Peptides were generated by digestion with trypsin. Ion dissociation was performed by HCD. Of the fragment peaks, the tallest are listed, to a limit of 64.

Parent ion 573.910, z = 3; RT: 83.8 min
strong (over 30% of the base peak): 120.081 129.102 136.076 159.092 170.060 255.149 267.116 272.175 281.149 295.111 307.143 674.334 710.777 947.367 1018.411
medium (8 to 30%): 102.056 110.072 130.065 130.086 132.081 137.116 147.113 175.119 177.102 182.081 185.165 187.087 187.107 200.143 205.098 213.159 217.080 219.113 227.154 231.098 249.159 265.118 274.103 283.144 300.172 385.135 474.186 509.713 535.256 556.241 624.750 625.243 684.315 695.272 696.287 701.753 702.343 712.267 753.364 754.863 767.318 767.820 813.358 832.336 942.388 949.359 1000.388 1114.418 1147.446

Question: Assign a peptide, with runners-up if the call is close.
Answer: WLGDTEAN[Deamidated]HC[Carbamidomethyl]LDC[Carbamidomethyl]K 0.99

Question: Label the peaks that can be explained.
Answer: imm(E) 102.056; imm(H) 110.072; y1-H2O 129.102; y1-NH3 130.086; y1 147.113; imm(W) 159.092; a2 272.175; internal-GDT 274.103; b2 300.172; y2 307.143; y7++ 474.186; y8++ 509.713; y4 535.256; y10++ 624.750; y5 695.272; y12++ 710.777; y13++ 767.318; y13++ isotope 767.820; y6 832.336; y7 947.367; y8-H2O 1000.388; y8 1018.411; y9 1147.446

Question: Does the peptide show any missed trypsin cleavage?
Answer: None present.

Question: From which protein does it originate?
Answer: FYVE and coiled-coil domain-containing protein 1 (FYCO1, Q9BQS8), residues 1170 to 1183.